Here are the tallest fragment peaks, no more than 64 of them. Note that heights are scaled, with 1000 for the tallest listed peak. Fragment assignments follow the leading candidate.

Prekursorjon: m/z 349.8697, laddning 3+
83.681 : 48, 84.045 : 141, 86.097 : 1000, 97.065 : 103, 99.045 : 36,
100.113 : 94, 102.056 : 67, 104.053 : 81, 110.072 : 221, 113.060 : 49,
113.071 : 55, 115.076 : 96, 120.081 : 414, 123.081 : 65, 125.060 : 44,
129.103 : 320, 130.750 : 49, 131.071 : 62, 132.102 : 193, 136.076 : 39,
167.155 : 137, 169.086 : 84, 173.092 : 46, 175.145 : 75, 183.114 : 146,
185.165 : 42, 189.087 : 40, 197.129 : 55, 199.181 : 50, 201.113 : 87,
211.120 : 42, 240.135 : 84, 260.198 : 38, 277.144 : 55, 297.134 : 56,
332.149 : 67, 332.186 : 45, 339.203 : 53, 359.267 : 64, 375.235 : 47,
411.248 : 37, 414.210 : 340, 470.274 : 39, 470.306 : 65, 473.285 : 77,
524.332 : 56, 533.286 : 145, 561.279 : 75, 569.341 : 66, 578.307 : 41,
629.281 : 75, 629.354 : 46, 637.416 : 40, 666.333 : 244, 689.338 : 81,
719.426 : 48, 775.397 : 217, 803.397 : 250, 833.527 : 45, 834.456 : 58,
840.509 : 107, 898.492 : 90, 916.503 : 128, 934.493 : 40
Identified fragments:
mz,ion
132.102,y(1)
359.267,y(3)
414.210,b(4)
561.279,b(5)
689.338,b(6)
916.503,b(8)
211.120,b(2)-NH3
898.492,b(8)-H2O
533.286,a(5)
84.045,immonium Q-NH3
86.097,immonium L/I
120.081,immonium F
Interpretation: ARADFQKVL
Estimated probability: 99%
Alternatives: n/a
PTMs: none
Chemical formula: C47H78N14O13
Calculated monoisotopic mass: 1046.5873 Da
Mass error: -0.0 ppm
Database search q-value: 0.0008
Species: Homo sapiens
Neutral mass: 1046.587 Da

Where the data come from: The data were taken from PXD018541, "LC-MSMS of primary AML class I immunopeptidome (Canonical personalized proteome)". The sample was prepared from Homo sapiens. Conditions of this sample: material: xenograft tumor from NSG mouse; clinical group: acute myeloid leukemia; extract: MHC class I peptides. The analysis was done without digesting the sample with a protease. The instrument used was Q Exactive HF.